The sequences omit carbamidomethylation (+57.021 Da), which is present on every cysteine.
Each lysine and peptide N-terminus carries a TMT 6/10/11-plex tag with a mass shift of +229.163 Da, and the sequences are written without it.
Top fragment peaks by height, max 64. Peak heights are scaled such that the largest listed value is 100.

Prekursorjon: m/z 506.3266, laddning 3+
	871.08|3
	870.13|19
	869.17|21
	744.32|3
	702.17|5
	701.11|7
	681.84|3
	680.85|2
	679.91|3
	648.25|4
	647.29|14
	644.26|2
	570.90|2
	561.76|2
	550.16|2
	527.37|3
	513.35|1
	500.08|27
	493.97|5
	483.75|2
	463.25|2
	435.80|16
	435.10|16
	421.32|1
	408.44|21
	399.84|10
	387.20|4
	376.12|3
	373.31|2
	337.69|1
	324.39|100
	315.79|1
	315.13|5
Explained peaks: 315.13 -> y4-H2O++, 324.39 -> y4++, 376.12 -> y1+, 387.20 -> b3++, 435.80 -> b4++, 647.29 -> y4+, 648.25 -> y4+ M+1, 744.32 -> y5+
What it could be: {"SKVPAAEK": "leaning, 75%", "something unlisted": "doubtful, 25%"}
Precursor neutral mass: 1515.958 Da

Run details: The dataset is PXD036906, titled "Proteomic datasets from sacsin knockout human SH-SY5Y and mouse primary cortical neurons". The sample was taken from Mus musculus. Enzyme used for proteolysis: trypsin. Frag. method: CID. Fragment m/z values are accurate only to about 0.5.